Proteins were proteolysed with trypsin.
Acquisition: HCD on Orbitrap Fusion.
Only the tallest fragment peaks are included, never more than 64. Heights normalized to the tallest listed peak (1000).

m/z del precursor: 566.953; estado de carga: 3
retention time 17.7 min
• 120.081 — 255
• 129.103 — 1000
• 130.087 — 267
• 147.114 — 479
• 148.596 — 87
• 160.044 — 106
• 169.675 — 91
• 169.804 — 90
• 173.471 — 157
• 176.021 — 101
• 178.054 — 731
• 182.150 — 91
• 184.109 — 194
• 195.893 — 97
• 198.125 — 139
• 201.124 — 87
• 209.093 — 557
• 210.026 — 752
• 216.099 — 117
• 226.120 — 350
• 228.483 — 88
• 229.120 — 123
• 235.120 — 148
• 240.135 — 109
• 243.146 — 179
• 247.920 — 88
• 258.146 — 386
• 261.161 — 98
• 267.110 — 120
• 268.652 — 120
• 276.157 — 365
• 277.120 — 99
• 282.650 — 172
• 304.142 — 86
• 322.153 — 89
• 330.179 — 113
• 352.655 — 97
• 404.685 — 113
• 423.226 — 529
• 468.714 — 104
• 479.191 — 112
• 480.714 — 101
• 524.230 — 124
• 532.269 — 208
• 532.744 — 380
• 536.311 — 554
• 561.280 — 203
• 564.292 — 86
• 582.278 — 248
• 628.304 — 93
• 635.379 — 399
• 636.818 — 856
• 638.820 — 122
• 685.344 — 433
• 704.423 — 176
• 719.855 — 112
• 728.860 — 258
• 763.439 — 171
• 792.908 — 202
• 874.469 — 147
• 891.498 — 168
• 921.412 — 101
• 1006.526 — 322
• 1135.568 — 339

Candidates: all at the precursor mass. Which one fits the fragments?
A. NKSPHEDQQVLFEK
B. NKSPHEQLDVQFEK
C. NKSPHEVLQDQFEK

A, that is, NKSPHEDQQVLFEK.

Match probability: 99%
Assigned peaks: {"120.08": "immonium F", "129.10": "y1-H2O", "130.09": "y1-NH3", "147.11": "y1", "226.12": "b2-NH3", "235.12": "int PH", "243.15": "b2", "258.15": "y2-H2O", "261.16": "int LF", "267.11": "int HE", "276.16": "y2", "277.12": "int FE", "282.65": "b5++", "304.14": "int SPH-H2O", "322.15": "int SPH", "330.18": "b3", "404.69": "b7++", "423.23": "y3", "468.71": "b8++", "479.19": "int PHED", "524.23": "b9-NH3++", "532.74": "b9++", "536.31": "y4", "561.28": "precursor-NH3+++", "564.29": "b5", "582.28": "b10++", "628.30": "y10-NH3++", "635.38": "y5", "636.82": "y10++", "638.82": "b11++", "685.34": "y11++", "719.86": "y12-H2O++", "728.86": "y12++", "763.44": "y6", "792.91": "y13++", "874.47": "y7-NH3", "891.50": "y7", "1006.53": "y8", "1135.57": "y9"}